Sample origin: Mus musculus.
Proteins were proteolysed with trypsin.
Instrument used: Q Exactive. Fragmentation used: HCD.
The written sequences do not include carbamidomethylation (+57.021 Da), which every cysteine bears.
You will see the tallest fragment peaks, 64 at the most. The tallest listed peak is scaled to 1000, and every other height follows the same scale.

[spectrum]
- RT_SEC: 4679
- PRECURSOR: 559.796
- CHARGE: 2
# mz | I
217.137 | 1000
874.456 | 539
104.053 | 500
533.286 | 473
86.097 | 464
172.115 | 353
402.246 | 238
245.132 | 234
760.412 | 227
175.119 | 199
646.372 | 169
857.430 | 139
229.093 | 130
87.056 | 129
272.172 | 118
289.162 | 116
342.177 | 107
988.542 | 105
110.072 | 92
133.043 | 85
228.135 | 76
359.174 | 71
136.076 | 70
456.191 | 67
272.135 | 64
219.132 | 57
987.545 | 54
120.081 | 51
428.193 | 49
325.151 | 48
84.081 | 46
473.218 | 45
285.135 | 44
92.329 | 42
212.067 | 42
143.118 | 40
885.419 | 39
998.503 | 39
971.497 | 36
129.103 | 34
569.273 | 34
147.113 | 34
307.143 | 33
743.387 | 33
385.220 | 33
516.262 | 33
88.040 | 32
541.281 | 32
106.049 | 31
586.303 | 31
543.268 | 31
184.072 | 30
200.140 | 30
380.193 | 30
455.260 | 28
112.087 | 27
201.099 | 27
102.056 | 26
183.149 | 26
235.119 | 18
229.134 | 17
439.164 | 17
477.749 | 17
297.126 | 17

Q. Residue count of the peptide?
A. 9 amino acid residues.

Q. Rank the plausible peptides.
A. MLNNLMLNR (prob. 99%)

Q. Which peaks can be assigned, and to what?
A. 86.097 -> imm(L/I); 87.056 -> imm(N); 104.053 -> imm(M); 112.087 -> imm(R-NH3); 175.119 -> y1; 200.140 -> internal-LN-CO; 201.099 -> internal-NN-CO; 217.137 -> a2; 228.135 -> internal-LN; 229.093 -> internal-NN; 245.132 -> b2; 272.135 -> y2-NH3; 289.162 -> y2; 342.177 -> internal-LNN; 359.174 -> b3; 385.220 -> y3-NH3; 402.246 -> y3; 455.260 -> internal-LNNL; 456.191 -> b4-NH3; 473.218 -> b4; 516.262 -> y4-NH3; 533.286 -> y4; 569.273 -> b5-NH3; 586.303 -> b5; 646.372 -> y5; 743.387 -> y6-NH3; 760.412 -> y6; 857.430 -> y7-NH3; 874.456 -> y7; 987.545 -> y8

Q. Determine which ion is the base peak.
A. m/z 217.137 = a2; the first 2 residues (ML), charge 1+, minus CO.

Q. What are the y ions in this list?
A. y1, y2, y3, y4, y5, y6, y7 and y8.

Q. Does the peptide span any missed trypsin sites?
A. No.